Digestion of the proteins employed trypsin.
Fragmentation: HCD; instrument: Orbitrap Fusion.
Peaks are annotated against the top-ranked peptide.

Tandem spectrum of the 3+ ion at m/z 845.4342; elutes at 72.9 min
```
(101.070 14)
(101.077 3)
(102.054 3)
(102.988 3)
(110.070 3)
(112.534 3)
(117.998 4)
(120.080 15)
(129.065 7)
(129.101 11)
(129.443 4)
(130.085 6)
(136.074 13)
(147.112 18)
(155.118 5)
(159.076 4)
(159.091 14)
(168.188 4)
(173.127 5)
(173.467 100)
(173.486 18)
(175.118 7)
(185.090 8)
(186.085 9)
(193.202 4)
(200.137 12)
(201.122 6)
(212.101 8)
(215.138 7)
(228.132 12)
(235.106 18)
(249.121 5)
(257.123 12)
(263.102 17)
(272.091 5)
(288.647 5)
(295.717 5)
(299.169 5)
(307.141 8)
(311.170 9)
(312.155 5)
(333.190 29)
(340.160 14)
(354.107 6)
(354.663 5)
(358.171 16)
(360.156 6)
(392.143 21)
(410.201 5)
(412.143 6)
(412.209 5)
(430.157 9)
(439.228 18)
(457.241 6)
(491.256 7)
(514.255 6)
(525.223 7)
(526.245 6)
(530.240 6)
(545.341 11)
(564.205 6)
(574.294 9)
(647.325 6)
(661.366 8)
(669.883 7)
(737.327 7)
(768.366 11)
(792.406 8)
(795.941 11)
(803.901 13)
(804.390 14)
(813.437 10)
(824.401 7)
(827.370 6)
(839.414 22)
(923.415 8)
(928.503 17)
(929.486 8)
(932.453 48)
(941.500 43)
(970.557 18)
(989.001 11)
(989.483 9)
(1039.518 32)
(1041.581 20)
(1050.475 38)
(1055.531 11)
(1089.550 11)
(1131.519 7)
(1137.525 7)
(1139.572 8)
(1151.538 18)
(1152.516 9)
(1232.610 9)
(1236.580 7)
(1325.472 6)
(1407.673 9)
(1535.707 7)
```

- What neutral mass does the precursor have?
  From (m/z − 1.00728) × 3 we get 2533.281 Da.

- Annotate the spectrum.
  147.112	y1 +K
333.190	y2 +W
545.341	y4 +LV
941.500	y8
1055.531	y9 +N
647.325	y11^2 +TH
803.901	y16^2
839.414	y17^2 +A
932.453	y18^2 +W
989.001	y19^2 +I
1039.518	y20^2 +T
1139.572	y22^2 +TV
129.065	b2 +AG
257.123	b3 +Q
358.171	b4 +T
457.241	b5 +V
129.101	y1-18
130.085	y1-17
340.160	b4-18
439.228	b5-18
101.070	a2
186.085	int. GAG
110.070	imm(H)
159.091	imm(W)

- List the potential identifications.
  AGQTVTIWAAGAGGTHNPPSDLVWK [99%]

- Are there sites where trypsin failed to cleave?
  Zero.